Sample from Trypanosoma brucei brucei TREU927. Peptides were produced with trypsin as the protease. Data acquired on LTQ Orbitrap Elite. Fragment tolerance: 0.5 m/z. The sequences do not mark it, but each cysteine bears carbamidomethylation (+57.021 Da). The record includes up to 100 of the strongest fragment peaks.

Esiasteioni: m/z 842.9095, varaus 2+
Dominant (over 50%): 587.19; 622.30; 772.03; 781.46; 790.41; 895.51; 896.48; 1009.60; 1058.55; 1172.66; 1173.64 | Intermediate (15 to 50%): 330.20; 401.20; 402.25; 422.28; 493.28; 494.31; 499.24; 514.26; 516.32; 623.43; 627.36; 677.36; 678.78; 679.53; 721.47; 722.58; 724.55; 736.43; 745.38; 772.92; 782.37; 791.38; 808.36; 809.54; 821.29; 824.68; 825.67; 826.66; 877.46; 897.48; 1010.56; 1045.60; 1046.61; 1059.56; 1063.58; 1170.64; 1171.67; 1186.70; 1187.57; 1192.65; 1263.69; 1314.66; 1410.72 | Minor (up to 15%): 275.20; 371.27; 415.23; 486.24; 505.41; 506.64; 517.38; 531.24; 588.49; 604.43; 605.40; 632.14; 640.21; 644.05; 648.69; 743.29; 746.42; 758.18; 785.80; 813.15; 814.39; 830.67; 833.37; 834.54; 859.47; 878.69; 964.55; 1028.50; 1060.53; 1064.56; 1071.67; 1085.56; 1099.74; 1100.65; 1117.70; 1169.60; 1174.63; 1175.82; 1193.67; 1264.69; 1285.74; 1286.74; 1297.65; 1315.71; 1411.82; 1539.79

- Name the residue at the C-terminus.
  K = lysine.

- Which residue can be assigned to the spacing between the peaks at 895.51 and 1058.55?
  That is a gap of 163.04, so it matches tyrosine (Y) (residue mass 163.06).

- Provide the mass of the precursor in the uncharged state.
  The expression (m/z − 1.00728) × 2 evaluates to 1683.804 Da.

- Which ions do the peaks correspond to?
  y2 +QK = 275.20 | y3 +F = 422.28 | y4 +A = 493.28 | y5 +E = 622.30 | y6 +V = 721.47 | y7 +S = 808.36 | y8 +S = 895.51 | y9 +Y = 1058.55 | y10 +Q = 1186.70 | y11 +Q = 1314.66 | y12 2+ +E = 722.58 | y13 2+ +V = 772.03 | b4 = 371.27 | b5 +Q = 499.24 | b6 +Q = 627.36 | b7 +Y = 790.41 | b8 +S = 877.46 | b9 +S = 964.55 | b10 +V = 1063.58 | b11 +E = 1192.65 | b12 +A = 1263.69 | b13 +F = 1410.72 | y10-NH3 = 1169.60 | y11-NH3 = 1297.65 | b8-H2O = 859.47 | b10-H2O = 1045.60 | y4 isotope = 494.31 | y5 isotope = 623.43 | y7 isotope = 809.54 | b10-H2O isotope = 1046.61 | y9 isotope = 1059.56 | b10 isotope = 1064.56 | y10 isotope = 1187.57 | b11 isotope = 1193.67 | b12 isotope = 1264.69 | y11 isotope = 1315.71 | b13 isotope = 1411.82

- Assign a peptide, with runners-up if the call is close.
  AAVEQQYSSVEAFQK
Confidence in the match: 0.99

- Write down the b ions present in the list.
  b4, b5, b6, b7, b8, b9, b10, b11, b12 and b13.